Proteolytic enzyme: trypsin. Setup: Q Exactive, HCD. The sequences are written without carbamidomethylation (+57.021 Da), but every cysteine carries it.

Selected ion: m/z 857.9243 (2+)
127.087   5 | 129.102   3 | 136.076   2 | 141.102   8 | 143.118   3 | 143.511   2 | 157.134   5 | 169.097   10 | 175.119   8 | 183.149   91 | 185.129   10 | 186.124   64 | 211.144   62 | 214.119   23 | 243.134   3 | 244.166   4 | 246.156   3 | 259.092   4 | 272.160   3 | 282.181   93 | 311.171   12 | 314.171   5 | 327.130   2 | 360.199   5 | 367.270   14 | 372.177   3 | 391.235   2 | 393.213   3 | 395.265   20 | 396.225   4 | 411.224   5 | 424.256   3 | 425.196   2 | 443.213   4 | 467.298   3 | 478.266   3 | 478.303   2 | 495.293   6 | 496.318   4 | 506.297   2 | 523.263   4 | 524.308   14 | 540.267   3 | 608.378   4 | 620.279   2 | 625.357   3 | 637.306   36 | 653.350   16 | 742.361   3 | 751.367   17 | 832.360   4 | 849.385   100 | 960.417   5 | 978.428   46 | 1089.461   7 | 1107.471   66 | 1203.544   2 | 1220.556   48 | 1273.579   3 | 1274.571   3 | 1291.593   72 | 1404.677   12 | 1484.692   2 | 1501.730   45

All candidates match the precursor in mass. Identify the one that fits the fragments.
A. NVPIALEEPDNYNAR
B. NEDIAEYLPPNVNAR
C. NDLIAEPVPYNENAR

A - NVPIALEEPDNYNAR. Counting the matched b and y ions gives 19 for A, 3 for B and 3 for C.

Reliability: very high
Peaks accounted for: 136.076 Imm-Y, 157.134 int. IA-CO, 175.119 y1, 183.149 int. PI-CO, 185.129 int. IA, 186.124 a2, 211.144 int. PI, 214.119 b2, 243.134 int. LE, 246.156 y2, 259.092 int. EE, 282.181 int. PIA, 311.171 b3, 314.171 int. ALE, 327.130 int. PDN, 360.199 y3, 372.177 int. LEE, 395.265 int. PIAL, 424.256 b4, 425.196 y7 2+, 443.213 int. ALEE, 467.298 a5, 478.266 b5-NH3, 495.293 b5, 523.263 y4, 524.308 int. PIALE, 608.378 b6, 620.279 y5-NH3, 637.306 y5, 653.350 int. PIALEE, 742.361 y13-H2O 2+, 751.367 y13 2+, 832.360 y7-NH3, 849.385 y7, 960.417 y8-H2O, 978.428 y8, 1089.461 y9-H2O, 1107.471 y9, 1220.556 y10, 1273.579 y11-H2O, 1274.571 y11-NH3, 1291.593 y11, 1404.677 y12, 1484.692 y13-NH3, 1501.730 y13